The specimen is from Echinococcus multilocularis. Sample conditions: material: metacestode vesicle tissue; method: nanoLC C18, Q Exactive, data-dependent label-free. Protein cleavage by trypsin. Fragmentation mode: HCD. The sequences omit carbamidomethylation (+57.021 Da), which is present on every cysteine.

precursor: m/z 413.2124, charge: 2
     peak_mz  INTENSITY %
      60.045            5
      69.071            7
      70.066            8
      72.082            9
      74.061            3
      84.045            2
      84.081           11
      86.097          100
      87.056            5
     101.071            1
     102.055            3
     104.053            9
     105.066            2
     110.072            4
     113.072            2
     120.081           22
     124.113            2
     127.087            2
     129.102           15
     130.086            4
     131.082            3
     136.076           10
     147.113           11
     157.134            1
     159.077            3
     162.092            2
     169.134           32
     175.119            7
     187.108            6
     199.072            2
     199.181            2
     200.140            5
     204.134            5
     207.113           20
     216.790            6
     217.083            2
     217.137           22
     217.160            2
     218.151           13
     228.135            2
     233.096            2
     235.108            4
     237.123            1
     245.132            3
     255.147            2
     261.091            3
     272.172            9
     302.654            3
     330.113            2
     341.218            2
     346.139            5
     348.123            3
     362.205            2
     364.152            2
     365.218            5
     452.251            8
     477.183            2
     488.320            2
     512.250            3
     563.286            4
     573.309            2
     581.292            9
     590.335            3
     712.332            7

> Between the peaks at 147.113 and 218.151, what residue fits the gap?
The gap equals 71.038 and corresponds to alanine (A), which has a residue mass of 71.037.

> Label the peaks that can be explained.
immonium S 60.045, immonium E-H2O 84.045, immonium K-NH3 84.081, immonium L/I 86.097, immonium E 102.055, immonium M 104.053, immonium F 120.081, y1-H2O 129.102, y1-NH3 130.086, y1 147.113, int ES-H2O 199.072, y2-H2O 200.140, int SF-CO 207.113, int ES 217.083, a2 217.137, y2 218.151, int ME-CO 233.096, int SF 235.108, b2 245.132, int ME 261.091, int MES-H2O 330.113, int ESF-H2O 346.139, int MES 348.123, int ESF 364.152, y3 365.218, y4 452.251, y5-H2O 563.286, y5 581.292, y6 712.332

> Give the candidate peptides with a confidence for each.
IMESFAK
Match probability: 0.99
Next best: -

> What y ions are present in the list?
y1, y2, y3, y4, y5 and y6.

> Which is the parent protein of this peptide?
Sodium/potassium-transporting ATPase subunit alpha (EmuJ_000342600, A0A068Y2K7), residues 160 to 166.

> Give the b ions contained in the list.
b2.

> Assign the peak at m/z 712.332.
It is y6 at m/z 712.332: the last 6 residues (MESFAK), charge 1+.